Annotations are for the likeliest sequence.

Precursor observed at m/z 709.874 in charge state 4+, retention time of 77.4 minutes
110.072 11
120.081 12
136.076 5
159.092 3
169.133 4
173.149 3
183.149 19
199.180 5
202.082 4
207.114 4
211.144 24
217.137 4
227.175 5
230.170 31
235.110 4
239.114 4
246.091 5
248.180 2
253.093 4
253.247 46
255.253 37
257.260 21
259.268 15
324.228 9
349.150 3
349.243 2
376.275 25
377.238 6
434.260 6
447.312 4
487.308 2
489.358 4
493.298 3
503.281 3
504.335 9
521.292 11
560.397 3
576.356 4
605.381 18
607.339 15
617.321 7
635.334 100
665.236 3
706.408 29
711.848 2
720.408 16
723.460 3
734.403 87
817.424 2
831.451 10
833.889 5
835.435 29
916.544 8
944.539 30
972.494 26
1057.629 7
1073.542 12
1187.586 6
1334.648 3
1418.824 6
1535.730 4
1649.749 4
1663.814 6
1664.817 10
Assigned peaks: 376.28 = y1; 504.34 = y2; 605.38 = y3; 720.41 = y4; 835.44 = y5; 972.49 = y6; 1073.54 = y7; 1187.59 = y8; 1334.65 = y9; 1535.73 = y11; 833.89 = y12^2; 377.24 = b1; 434.26 = b2; 521.29 = b3; 635.33 = b4; 734.40 = b5; 831.45 = b6; 944.54 = b7; 1057.63 = b8; 487.31 = y2-NH3; 817.42 = y5-H2O; 1649.75 = y12-NH3; 503.28 = b3-H2O; 617.32 = b4-H2O; 349.24 = a1; 493.30 = a3; 607.34 = a4; 706.41 = a5; 916.54 = a7; 183.15 = int(PL-CO); 199.18 = int(LL-CO); 202.08 = int(SN); 207.11 = int(SF-CO); 211.14 = int(PL); 227.18 = int(LL); 235.11 = int(SF); 239.11 = int(TH); 246.09 = int(MN); 253.09 = int(HD); 324.23 = int(PLL); 349.15 = int(NSF); 110.07 = imm H; 120.08 = imm F; 230.17 = tag ion
Rank 1: (+229.16)-FGSNVPLLLMNSFNTHDDTQK(+229.16)
ID confidence: 99%
Modifications: a TMT 6/10/11-plex tag on the N-terminus and a TMT 6/10/11-plex tag on K21
Monoisotopic mass: 2835.4631 Da
Matched intensity: 77%
Bond coverage: 19 of 20
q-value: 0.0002
Source protein: UTP--glucose-1-phosphate uridylyltransferase (KIW84_054109, A0A9D5AHV9)
Measured neutral mass: 2835.467 Da

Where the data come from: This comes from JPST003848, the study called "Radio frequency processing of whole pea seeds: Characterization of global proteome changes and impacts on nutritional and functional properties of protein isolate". Taxon: Lathyrus oleraceus subsp. oleraceus. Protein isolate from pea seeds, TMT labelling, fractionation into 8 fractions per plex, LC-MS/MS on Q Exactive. Sample conditions: material: seed protein isolate. Protease: trypsin. The mass spectrometer used for acquisition was Q Exactive.